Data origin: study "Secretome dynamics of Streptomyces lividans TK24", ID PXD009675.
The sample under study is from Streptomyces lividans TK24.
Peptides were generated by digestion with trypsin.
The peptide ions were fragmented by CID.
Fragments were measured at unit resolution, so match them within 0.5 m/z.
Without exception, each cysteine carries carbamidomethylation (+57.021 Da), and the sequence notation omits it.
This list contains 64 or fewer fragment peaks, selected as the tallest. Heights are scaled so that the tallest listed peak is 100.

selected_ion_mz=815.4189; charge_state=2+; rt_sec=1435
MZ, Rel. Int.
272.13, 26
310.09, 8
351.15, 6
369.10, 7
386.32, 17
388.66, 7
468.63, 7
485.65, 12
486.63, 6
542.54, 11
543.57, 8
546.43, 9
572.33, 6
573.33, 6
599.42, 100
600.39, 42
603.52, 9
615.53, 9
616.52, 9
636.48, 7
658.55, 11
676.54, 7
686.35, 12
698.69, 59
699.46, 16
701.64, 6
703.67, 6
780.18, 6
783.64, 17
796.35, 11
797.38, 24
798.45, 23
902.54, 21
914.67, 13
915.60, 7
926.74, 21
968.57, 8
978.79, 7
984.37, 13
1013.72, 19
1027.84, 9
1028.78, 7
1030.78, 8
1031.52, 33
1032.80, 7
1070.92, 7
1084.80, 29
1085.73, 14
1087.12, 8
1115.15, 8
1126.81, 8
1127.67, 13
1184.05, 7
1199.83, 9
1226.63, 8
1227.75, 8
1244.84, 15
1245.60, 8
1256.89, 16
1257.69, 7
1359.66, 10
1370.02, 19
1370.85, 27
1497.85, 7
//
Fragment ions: y6 (599.42); y7 (698.69); y6 iso1 (600.39); b10 (1031.52); y11 (1084.80); y9 (926.74); y14 (1370.02); b10-H2O (1013.72); y3 (386.32); y13 (1256.89); b13 (1244.84); y11 iso1 (1085.73); b12-H2O (1127.67); b9-H2O (914.67); y4 (485.65); y5 (542.54); b6 (603.52); b5 (546.43); y12 (1199.83); y10 (1027.84); b9-H2O iso1 (915.60); y4-NH3 (468.63); a7 (676.54); y10 iso1 (1028.78); b11-H2O (1070.92)
Candidate: LM[Oxidation]LGDGTEVVGGVNPR
Confidence: confident, 99%
PTMs: oxidation on M2; Chemical formula: C68H116N20O24S; Explained intensity: 55%; Bonds covered: 11 of 15; Species: Streptomyces lividans; Measured neutral mass: 1628.823 Da; Order not shown by the fragments: L1-M2, E8-V9, N14-R16